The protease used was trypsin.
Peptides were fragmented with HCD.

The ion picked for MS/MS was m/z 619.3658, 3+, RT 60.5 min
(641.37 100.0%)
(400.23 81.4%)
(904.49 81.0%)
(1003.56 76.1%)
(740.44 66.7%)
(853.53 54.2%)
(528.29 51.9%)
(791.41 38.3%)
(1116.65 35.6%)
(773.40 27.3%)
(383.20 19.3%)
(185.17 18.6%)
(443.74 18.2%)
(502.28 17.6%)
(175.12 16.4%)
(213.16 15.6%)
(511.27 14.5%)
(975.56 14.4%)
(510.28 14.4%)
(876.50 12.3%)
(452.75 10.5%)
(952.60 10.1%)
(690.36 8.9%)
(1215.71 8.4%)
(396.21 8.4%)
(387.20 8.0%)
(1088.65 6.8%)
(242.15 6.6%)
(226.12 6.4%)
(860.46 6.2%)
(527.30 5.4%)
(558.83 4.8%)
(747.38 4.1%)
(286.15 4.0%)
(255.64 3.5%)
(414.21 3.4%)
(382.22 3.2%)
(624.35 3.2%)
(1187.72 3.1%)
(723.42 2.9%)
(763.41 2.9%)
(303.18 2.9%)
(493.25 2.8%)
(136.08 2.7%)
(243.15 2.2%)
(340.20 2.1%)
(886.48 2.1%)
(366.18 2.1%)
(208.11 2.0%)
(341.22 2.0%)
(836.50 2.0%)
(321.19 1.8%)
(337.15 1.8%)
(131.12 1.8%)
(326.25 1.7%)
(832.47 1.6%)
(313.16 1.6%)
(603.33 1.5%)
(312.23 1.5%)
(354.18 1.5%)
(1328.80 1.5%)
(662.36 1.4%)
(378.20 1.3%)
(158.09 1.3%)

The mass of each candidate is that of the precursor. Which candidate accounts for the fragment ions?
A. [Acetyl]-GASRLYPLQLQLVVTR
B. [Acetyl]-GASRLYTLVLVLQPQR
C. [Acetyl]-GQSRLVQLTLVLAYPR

It is B, [Acetyl]-GASRLYTLVLVLQPQR. Matched fragment ions of the b and y series: 4 for A, 22 for B and 1 for C.

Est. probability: 0.99
Peaks accounted for: y_1 (175.12), y_2 (303.18), y_3 (400.23), y_4 (528.29), y_5 (641.37), y_5++ (321.19), y_6 (740.44), y_7 (853.53), y_8 (952.60), b_4 (414.21), b_5 (527.30), b_6 (690.36), b_7 (791.41), b_7++ (396.21), b_8 (904.49), b_8++ (452.75), b_9 (1003.56), b_9++ (502.28), b_10 (1116.65), b_10++ (558.83), b_11 (1215.71), b_12 (1328.80), y_1-NH3 (158.09), y_2-NH3 (286.15), y_3-H2O (382.22), y_3-NH3 (383.20), y_4-H2O (510.28), y_4-NH3 (511.27), y_5-NH3 (624.35), y_6-NH3 (723.42), y_7-NH3 (836.50), b_7-H2O (773.40), b_7-H2O++ (387.20), b_8-H2O (886.48), b_8-H2O++ (443.74), a_6 (662.36), a_7 (763.41), a_8 (876.50), a_9 (975.56), a_10 (1088.65), a_11 (1187.72), LV-CO internal (185.17), LV internal (213.16), QP internal (226.12), LQ internal (242.15), VLV internal (312.23), LVL internal (326.25), VLQ internal (341.22), QPQ internal (354.18), Imm-Y (136.08)